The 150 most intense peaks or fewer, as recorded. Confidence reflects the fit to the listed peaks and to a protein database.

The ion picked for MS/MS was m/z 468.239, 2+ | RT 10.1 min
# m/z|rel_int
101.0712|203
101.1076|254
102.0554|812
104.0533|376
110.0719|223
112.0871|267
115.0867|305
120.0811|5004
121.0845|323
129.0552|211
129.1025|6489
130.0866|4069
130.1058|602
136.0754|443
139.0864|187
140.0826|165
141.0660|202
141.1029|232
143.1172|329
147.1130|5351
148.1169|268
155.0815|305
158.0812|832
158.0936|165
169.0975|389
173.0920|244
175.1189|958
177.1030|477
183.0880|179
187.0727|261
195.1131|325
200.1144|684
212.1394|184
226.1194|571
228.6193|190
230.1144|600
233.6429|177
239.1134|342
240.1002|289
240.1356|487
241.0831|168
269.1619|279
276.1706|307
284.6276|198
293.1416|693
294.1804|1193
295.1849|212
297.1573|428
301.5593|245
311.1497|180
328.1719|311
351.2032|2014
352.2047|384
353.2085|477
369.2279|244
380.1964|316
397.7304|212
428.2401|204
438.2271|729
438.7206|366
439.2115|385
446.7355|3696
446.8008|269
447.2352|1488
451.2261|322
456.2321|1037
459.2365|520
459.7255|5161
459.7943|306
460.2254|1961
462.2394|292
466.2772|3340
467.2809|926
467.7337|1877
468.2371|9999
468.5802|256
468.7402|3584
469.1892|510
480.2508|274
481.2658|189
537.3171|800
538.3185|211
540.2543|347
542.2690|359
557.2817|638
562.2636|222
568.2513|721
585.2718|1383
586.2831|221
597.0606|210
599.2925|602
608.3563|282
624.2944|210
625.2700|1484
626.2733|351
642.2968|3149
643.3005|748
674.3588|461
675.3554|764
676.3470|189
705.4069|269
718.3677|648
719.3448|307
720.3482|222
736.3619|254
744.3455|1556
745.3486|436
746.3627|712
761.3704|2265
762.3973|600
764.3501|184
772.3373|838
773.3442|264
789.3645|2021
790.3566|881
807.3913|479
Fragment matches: 101.0712 immonium Q | 101.1076 immonium K | 102.0554 immonium E | 112.0871 immonium R-17 | 120.0811 immonium F | 121.0845 immonium F+i | 129.1025 y1-18 | 130.0866 y1-17 | 130.1058 y1-18+i | 147.1130 y1 | 148.1169 y1+i | 187.0727 internal EG | 200.1144 b1 | 276.1706 y2-18 | 284.6276 b4-17^2 | 293.1416 b4^2 | 294.1804 y2 | 295.1849 y2+i | 311.1497 b2-17 | 328.1719 b2 | 351.2032 y3 | 352.2047 y3+i | 428.2401 a3 | 456.2321 b3 | 459.2365 parent-18^2 | 459.7255 parent-17^2 | 460.2254 parent-17^2+i | 462.2394 y4-18 | 468.2371 parent^2 | 468.7402 parent^2+i | 480.2508 y4 | 557.2817 a4 | 568.2513 b4-17 | 585.2718 b4 | 625.2700 b5-17 | 626.2733 b5-17+i | 642.2968 b5 | 643.3005 b5+i | 736.3619 y6 | 761.3704 a6 | 772.3373 b6-17 | 773.3442 b6-17+i | 789.3645 b6
Match: (carb)-RQQEGFK (highly likely)
Molecular formula: C39H62N14O13 | Bond coverage: 6 of 6 | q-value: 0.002 | Measured neutral mass: 934.463 Da | Order not shown by the fragments: none

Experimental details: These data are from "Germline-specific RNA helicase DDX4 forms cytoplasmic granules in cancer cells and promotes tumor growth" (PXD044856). The sample analysed here came from Homo sapiens. Sample details: treatment: anti-DDX4 immunoprecipitation; extract: immunoprecipitate. Digestion: trypsin. The measurements used LTQ Orbitrap Elite as the mass spectrometer and HCD for fragmentation.